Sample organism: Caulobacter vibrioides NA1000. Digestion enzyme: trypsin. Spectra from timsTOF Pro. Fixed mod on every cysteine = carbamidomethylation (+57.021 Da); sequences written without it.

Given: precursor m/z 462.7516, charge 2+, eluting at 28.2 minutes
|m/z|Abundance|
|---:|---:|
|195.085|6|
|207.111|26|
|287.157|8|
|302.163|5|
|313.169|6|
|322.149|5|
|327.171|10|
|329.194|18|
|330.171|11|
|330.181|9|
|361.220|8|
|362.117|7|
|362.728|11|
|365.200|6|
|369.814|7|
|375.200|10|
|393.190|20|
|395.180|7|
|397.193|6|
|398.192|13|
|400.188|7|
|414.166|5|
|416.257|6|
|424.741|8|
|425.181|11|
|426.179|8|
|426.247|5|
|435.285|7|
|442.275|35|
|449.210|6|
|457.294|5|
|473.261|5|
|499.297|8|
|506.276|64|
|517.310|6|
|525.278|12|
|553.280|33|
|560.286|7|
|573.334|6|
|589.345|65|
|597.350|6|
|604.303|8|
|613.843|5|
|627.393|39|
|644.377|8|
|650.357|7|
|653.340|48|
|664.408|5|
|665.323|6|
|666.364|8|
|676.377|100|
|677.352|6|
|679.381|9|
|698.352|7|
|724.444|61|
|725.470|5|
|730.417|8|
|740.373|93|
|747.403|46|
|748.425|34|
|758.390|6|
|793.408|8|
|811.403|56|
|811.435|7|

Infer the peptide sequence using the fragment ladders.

Precursor record: m/z 462.7516 | charge 2+ | neutral mass 923.489 Da.

The y series is read from the C-terminus and starts from water plus a proton (19.018):
y2 322.149: +303.131 = maybe M(+15.99) + R; order not shown
y3 393.190: +71.041 = A
y4 506.276: +113.086 = L/I
y5 653.340: +147.064 = F
y6 740.373: +87.033 = S
y7 811.403: +71.030 = A
The whole peptide (MH+) lies 113.09 above the last y ion, matching L/I

These singly charged ions give only part of the sequence: LASFLA<303.131>. Any L could be I.

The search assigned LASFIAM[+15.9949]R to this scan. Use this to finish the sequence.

303.131 Da is M[+15.9949]R, whose residues add up to 303.137.
The whole peptide comes to 923.490 Da, against 923.489 measured.

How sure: 0.99
Fragment ions: [(322.15, "y2"), (327.17, "y5 2+"), (393.19, "y3"), (442.28, "y4-CH4SO"), (506.28, "y4"), (589.35, "y5-CH4SO"), (653.34, "y5"), (676.38, "y6-CH4SO"), (740.37, "y6"), (793.41, "y7-H2O"), (811.40, "y7")]